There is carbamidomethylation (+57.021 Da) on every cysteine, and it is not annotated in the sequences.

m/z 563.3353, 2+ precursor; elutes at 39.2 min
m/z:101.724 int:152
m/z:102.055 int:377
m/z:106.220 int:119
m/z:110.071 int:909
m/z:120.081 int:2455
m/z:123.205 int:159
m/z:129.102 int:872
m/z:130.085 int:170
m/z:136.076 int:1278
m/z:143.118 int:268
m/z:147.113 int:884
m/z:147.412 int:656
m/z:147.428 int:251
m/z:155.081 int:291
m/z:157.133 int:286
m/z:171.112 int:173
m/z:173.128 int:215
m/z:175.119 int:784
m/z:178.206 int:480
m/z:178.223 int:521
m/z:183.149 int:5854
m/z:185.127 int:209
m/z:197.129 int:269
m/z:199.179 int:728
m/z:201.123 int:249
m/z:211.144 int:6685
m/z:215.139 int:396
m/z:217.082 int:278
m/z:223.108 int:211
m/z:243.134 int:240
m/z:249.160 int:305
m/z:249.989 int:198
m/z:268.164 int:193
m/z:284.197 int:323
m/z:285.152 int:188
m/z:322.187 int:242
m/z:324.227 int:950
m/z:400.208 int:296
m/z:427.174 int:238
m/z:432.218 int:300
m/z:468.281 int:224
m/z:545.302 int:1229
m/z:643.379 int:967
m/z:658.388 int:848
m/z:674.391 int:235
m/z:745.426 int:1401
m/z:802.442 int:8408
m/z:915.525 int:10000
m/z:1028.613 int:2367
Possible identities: {"PLIGSLIQER": 0.50, "PLIGSLLQER": 0.50}
Marked peaks, assuming the first: 102.06 is E immonium, 143.12 is int IG-CO, 171.11 is int IG, 173.13 is int SL-CO, 175.12 is y1, 183.15 is a2, 201.12 is int SL, 211.14 is b2, 284.20 is int LIG, 324.23 is b3, 432.22 is y3, 468.28 is b5, 545.30 is y4, 658.39 is y5, 745.43 is y6, 802.44 is y7, 915.53 is y8, 1028.61 is y9

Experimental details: The sample: run type: standard; material: synthetic tryptic peptide pool. Mass spectrometer Orbitrap Fusion ETD, fragmentation HCD. No biological sample was used; the peptides were synthesised.